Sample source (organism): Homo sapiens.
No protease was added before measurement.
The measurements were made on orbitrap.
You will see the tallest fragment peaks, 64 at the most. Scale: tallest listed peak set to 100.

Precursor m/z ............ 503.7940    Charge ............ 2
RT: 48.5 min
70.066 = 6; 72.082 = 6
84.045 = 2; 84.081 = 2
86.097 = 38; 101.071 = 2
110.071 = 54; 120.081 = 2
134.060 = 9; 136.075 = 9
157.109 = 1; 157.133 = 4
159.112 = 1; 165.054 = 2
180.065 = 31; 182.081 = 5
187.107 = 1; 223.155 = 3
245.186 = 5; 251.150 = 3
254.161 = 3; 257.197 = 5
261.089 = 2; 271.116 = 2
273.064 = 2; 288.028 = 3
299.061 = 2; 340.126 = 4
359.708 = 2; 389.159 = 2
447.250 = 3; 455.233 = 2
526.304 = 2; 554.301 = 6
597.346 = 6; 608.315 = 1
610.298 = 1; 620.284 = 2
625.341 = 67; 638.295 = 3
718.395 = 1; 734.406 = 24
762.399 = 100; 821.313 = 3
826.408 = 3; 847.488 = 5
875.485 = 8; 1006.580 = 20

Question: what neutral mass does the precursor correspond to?
Neutral mass: 1005.573 Da; formula: (m/z − 1.00728) × 2.

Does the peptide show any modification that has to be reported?
No.

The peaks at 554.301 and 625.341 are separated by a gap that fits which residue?
Peak-to-peak difference 71.040; matches alanine (A), residue mass 71.037.

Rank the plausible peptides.
  RPSNVAHIL (0.98)

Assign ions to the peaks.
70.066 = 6 imm(P); 72.082 = 6 imm(V)
84.045 = 2 none; 84.081 = 2 none
86.097 = 38 imm(L/I); 101.071 = 2 none
110.071 = 54 imm(H); 120.081 = 2 none
134.060 = 9 none; 136.075 = 9 none
157.109 = 1 none; 157.133 = 4 none
159.112 = 1 none; 165.054 = 2 none
180.065 = 31 none; 182.081 = 5 none
187.107 = 1 none; 223.155 = 3 int(HI-CO)
245.186 = 5 y2; 251.150 = 3 int(HI)
254.161 = 3 b2; 257.197 = 5 none
261.089 = 2 none; 271.116 = 2 none
273.064 = 2 none; 288.028 = 3 none
299.061 = 2 none; 340.126 = 4 none
359.708 = 2 none; 389.159 = 2 none
447.250 = 3 none; 455.233 = 2 b4
526.304 = 2 none; 554.301 = 6 b5
597.346 = 6 a6; 608.315 = 1 b6-NH3
610.298 = 1 none; 620.284 = 2 none
625.341 = 67 b6; 638.295 = 3 none
718.395 = 1 none; 734.406 = 24 a7
762.399 = 100 b7; 821.313 = 3 none
826.408 = 3 none; 847.488 = 5 a8
875.485 = 8 b8; 1006.580 = 20 precursor